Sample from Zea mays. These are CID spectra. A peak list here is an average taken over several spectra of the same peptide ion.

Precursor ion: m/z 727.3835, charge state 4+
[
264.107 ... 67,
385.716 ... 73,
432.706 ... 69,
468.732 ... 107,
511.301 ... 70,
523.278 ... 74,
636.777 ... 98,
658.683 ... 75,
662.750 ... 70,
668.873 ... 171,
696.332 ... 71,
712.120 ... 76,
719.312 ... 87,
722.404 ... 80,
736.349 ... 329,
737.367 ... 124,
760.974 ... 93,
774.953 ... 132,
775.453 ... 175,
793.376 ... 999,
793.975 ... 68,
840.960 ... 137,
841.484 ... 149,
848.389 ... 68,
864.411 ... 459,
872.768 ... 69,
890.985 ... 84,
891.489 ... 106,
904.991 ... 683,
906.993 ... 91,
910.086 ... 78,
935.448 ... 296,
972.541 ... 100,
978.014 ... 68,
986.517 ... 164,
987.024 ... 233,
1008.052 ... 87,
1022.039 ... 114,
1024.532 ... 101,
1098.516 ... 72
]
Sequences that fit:
1. FKEVVLTPTHLAIVMEYAAGGELFDR [0.90]
Modified residues: none; Formula: C134H208N32O38S; Share of listed intensity explained: 63%; Bond coverage: 7 of 25
What each peak is: 432.706 y8^2, 668.873 b12^2, 736.349 y6, 774.953 b14^2, 775.453 b14^2 iso1, 793.376 y7, 864.411 y8, 904.991 b16^2, 935.448 y9, 978.014 b17-NH3^2, 986.517 b17^2, 987.024 b17^2 iso1, 1022.039 b18^2, 1098.516 y10